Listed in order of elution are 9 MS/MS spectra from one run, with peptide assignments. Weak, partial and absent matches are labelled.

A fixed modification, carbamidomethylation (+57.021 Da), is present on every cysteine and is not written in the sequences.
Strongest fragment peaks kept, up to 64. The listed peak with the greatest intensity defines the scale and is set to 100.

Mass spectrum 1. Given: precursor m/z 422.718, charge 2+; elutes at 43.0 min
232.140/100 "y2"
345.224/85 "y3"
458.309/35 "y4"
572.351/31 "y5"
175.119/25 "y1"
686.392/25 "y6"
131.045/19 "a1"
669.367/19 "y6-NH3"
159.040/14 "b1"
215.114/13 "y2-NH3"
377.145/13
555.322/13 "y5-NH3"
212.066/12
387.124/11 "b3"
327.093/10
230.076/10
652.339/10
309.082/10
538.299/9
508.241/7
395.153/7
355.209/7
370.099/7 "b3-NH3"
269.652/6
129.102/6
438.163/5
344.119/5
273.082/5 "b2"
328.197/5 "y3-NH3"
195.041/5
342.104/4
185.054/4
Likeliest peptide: [Carbamyl]-DNNLLGR - highly likely
Modifications: carbamylation on the N-terminus | Intensity explained: 76%

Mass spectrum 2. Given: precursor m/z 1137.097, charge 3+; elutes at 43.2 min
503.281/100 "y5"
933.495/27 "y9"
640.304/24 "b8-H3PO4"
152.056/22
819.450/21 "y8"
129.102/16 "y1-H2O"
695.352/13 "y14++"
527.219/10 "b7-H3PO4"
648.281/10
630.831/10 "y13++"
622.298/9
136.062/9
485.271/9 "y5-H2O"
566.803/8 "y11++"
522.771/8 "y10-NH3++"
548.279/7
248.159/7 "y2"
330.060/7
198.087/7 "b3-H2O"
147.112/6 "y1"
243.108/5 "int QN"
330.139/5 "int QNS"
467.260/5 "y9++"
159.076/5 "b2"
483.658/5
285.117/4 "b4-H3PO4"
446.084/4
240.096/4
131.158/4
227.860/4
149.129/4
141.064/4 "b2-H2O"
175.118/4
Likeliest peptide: GTGS[Phospho]GGQLQDLDCSS[Phospho]S[Phospho]DDEGAAQNSTKPSATK - less likely; or GTGS[Phospho]GGQLQDLDCS[Phospho]SS[Phospho]DDEGAAQNSTKPSATK - less likely; or GTGS[Phospho]GGQLQDLDCS[Phospho]S[Phospho]SDDEGAAQNSTKPSATK - less likely; or GTGSGGQLQDLDCS[Phospho]S[Phospho]S[Phospho]DDEGAAQNSTKPSATK - less likely

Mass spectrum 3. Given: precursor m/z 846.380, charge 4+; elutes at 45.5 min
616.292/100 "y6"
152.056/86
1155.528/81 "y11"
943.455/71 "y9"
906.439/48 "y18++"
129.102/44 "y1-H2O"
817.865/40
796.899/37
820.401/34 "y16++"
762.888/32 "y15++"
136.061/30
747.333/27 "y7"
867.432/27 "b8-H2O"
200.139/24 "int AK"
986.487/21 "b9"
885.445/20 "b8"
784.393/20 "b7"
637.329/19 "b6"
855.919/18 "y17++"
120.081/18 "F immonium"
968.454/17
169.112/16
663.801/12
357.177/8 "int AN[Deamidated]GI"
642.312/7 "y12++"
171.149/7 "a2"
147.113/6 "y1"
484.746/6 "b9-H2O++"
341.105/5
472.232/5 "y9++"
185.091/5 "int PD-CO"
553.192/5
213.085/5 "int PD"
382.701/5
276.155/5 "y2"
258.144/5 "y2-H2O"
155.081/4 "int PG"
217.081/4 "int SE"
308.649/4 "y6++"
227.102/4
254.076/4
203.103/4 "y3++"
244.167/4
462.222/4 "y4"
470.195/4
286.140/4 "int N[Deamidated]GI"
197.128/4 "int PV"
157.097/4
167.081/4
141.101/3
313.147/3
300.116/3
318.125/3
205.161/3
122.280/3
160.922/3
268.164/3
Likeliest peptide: VVAHTEFTTS[Phospho]SDSETAN[Deamidated]GIAKPDPVMPGGEEK - highly likely
Modifications: phosphorylation on S10 and deamidation on N17 | Intensity explained: 70%

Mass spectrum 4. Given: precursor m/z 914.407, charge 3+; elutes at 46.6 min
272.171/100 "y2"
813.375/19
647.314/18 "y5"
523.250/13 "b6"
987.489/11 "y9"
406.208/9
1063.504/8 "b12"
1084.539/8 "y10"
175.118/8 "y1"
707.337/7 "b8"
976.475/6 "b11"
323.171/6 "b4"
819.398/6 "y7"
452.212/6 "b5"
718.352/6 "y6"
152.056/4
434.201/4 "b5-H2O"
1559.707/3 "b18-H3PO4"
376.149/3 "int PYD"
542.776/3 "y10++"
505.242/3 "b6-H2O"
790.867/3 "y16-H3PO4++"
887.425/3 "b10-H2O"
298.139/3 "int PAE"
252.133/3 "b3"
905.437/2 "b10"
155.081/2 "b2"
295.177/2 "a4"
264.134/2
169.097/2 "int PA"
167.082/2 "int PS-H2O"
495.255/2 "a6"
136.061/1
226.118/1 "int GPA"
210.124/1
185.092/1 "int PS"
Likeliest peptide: PGPAEAPSPTASPSGDAS[Phospho]PPATAPYDPR - more likely than not; or PGPAEAPSPTASPS[Phospho]GDASPPATAPYDPR - less likely

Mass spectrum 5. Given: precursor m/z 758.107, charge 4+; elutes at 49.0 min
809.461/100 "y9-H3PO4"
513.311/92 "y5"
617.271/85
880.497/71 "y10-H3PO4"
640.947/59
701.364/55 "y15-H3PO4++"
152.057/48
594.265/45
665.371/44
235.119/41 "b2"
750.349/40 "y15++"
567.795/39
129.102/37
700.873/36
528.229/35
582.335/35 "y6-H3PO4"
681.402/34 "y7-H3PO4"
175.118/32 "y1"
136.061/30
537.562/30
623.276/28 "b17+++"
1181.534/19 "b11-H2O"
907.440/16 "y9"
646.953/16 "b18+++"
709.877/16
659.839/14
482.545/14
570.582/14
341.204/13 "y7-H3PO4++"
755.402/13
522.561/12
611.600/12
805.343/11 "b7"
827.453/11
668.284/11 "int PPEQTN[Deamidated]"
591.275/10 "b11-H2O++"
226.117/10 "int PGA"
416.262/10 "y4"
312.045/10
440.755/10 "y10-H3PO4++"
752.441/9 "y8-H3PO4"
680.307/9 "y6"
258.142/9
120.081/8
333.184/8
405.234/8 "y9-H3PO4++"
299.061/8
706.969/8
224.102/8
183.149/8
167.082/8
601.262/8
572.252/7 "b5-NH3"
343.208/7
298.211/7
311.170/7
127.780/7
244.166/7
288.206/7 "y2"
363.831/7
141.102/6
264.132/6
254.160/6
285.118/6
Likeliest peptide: HPPEQTN[Deamidated]GVHTPPHVAS[Phospho]ALAGAVS[Phospho]PGALR - highly likely
Modifications: deamidation on N7, phosphorylation on S17 and phosphorylation on S24 | Intensity explained: 49%

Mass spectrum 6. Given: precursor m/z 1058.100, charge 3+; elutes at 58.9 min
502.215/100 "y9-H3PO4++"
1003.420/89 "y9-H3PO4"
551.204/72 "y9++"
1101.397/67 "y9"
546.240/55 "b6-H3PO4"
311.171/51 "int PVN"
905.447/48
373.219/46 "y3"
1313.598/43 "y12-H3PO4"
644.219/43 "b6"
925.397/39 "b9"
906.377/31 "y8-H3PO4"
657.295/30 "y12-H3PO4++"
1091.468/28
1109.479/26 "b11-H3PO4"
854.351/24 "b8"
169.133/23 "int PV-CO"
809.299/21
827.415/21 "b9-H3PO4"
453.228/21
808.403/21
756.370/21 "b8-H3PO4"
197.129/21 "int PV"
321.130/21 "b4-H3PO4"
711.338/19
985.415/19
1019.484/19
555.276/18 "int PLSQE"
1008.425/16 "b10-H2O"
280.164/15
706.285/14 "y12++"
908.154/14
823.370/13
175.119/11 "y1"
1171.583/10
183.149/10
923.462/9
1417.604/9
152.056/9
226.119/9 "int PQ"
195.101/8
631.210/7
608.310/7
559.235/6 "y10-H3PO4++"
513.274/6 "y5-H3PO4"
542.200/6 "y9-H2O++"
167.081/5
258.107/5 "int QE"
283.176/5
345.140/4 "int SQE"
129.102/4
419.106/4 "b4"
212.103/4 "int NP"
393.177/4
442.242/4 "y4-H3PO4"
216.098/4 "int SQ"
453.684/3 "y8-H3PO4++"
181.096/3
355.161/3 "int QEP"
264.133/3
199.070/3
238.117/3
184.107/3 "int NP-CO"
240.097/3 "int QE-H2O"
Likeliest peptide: HGGS[Phospho]PQPLATT[Phospho]PLSQEPVNPPS[Phospho]EAS[Phospho]PTR - more likely than not; or HGGS[Phospho]PQPLAT[Phospho]TPLSQEPVNPPS[Phospho]EAS[Phospho]PTR - less likely; or HGGS[Phospho]PQPLATTPLS[Phospho]QEPVNPPS[Phospho]EAS[Phospho]PTR - less likely

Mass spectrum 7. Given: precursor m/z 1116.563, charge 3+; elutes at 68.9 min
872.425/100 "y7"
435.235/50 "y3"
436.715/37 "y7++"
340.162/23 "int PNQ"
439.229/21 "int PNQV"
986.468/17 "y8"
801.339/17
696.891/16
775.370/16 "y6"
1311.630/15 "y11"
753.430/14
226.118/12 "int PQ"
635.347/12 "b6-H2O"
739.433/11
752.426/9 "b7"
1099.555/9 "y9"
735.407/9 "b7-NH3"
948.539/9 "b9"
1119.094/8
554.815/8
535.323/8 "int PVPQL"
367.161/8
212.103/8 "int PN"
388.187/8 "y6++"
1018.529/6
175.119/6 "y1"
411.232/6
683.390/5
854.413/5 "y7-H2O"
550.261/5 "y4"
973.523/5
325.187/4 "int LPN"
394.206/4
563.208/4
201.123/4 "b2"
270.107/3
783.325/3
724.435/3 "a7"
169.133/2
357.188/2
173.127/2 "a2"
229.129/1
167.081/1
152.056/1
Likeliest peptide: SLLPNQVPVPQLPVQSATS[Phospho]PDLNPPQDPYR - more likely than not; or SLLPNQVPVPQLPVQSAT[Phospho]SPDLNPPQDPYR - less likely; or SLLPNQVPVPQLPVQS[Phospho]ATSPDLNPPQDPYR - less likely

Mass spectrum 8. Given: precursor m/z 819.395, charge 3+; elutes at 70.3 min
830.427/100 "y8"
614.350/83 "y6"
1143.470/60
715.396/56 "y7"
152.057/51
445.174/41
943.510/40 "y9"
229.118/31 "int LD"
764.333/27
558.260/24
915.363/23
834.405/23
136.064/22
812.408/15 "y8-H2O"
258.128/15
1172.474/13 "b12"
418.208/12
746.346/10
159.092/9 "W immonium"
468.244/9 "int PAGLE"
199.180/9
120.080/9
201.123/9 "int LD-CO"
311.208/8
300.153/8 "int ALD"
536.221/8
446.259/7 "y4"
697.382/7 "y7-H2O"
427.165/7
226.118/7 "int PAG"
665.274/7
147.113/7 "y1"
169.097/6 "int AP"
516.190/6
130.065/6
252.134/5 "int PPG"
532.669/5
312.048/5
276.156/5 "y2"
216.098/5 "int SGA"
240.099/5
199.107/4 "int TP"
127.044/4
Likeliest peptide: WAPPGPS[Phospho]PSSGALDLLDTPAGLEK - more likely than not; or WAPPGPSPS[Phospho]SGALDLLDTPAGLEK - less likely; or WAPPGPSPSS[Phospho]GALDLLDTPAGLEK - less likely

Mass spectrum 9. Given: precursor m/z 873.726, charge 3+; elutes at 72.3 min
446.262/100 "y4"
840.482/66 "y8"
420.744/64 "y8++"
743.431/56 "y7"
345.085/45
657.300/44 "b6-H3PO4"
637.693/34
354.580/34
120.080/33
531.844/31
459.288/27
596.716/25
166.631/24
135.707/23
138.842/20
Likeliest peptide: T[Phospho]PS[Phospho]PLVLEGTIEQSS[Phospho]PPLSPTTK - less likely; or T[Phospho]PS[Phospho]PLVLEGTIEQS[Phospho]SPPLSPTTK - less likely; or T[Phospho]PS[Phospho]PLVLEGT[Phospho]IEQSSPPLSPTTK - less likely

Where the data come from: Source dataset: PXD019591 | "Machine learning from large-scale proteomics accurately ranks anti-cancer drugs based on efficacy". The sample under study is from Homo sapiens. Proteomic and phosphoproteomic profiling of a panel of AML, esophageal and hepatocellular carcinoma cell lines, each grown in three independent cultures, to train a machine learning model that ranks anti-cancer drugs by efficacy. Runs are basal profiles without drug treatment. The sample: material: cancer cell line. Digest: trypsin. Instrument for these spectra: Q Exactive Plus.